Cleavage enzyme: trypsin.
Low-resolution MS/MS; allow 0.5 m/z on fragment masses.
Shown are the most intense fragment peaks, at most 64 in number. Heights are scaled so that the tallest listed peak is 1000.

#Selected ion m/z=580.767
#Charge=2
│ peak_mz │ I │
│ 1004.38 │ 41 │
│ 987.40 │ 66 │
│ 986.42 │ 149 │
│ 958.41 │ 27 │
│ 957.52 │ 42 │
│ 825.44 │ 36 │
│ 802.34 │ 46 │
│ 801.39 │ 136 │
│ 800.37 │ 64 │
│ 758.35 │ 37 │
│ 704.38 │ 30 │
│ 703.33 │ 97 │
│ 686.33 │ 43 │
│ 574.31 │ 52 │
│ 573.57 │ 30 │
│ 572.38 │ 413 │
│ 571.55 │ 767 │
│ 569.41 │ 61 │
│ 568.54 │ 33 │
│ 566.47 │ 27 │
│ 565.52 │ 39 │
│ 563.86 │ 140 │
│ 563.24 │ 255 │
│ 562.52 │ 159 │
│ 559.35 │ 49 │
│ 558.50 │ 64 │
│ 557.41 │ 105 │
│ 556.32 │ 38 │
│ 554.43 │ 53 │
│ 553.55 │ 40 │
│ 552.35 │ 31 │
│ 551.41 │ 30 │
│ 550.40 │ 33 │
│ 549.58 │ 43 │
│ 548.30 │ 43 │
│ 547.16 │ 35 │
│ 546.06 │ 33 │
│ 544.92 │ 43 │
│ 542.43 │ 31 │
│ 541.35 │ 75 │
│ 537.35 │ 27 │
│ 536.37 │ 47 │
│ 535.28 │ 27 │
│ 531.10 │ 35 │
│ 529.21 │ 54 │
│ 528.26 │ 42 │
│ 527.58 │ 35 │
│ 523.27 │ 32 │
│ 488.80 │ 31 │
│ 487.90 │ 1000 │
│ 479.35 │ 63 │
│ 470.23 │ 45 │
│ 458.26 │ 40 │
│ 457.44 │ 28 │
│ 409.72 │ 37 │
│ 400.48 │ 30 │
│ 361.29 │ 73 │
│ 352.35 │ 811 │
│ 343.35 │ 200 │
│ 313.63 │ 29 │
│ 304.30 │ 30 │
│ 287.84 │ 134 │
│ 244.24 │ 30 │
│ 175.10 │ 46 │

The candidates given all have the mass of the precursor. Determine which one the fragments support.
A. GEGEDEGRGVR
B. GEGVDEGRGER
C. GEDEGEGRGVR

Answer: B (GEGVDEGRGER). For the b and y ions, the match counts are 5 for A, 16 for B and 4 for C.

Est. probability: 0.99
Assigned peaks: 175.10 (y1), 244.24 (b3), 287.84 (y5(2+)), 304.30 (y2), 343.35 (y6-H2O(2+) or b4), 352.35 (y6(2+)), 361.29 (y3), 409.72 (y7(2+)), 458.26 (b5), 487.90 (y9(2+)), 556.32 (y5-H2O), 571.55 (precursor-H2O(2+)), 574.31 (y5), 686.33 (y6-NH3), 703.33 (y6), 704.38 (y6 13C), 801.39 (y7-NH3), 802.34 (y7-NH3 13C), 957.52 (y9-NH3), 986.42 (b10), 987.40 (b10 13C)